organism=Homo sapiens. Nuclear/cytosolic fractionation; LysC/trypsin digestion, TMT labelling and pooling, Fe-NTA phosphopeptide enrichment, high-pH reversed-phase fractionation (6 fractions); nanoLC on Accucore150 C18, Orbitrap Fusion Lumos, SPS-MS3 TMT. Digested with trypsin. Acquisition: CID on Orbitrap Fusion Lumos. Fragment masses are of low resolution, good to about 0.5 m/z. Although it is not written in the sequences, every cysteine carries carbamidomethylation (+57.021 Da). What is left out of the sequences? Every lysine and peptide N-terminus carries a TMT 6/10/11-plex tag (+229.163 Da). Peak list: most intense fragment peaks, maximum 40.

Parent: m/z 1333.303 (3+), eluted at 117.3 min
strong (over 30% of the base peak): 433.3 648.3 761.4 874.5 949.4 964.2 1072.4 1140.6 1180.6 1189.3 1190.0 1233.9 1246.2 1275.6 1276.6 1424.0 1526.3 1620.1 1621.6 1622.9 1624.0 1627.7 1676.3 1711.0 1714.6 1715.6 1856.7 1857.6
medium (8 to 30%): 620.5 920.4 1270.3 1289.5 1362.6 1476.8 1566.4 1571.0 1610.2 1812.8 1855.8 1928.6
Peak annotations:
y2	433.3
y4	648.3
y5	761.4
y6	874.5
y11	1476.8
y13	1714.6
y17^2	1072.4
y19^2	1189.3
b3	620.5
b6	949.4
b9	1180.6
b13	1621.6
b15	1855.8
b16^2	964.2
b10-H2O	1275.6
b10-NH3	1276.6
b11-H2O	1362.6
b22-H3PO4^2	1270.3
b27-H2O^2	1610.2
y13 13C	1715.6
b15 13C	1856.7
Proposed sequence: FQDLSEGSSISQLSFAEDIS(+79.97)ADEDDQILSQGK
Chance of being right: 60%
Competing matches: FQDLSEGSSISQLS(+79.97)FAEDISADEDDQILSQGK (confidence 15%); FQDLSEGSSIS(+79.97)QLSFAEDISADEDDQILSQGK (confidence 10%)
The doubt is over which residue is modified.
Protein's organism: Homo sapiens | Precursor neutral mass: 3996.887 Da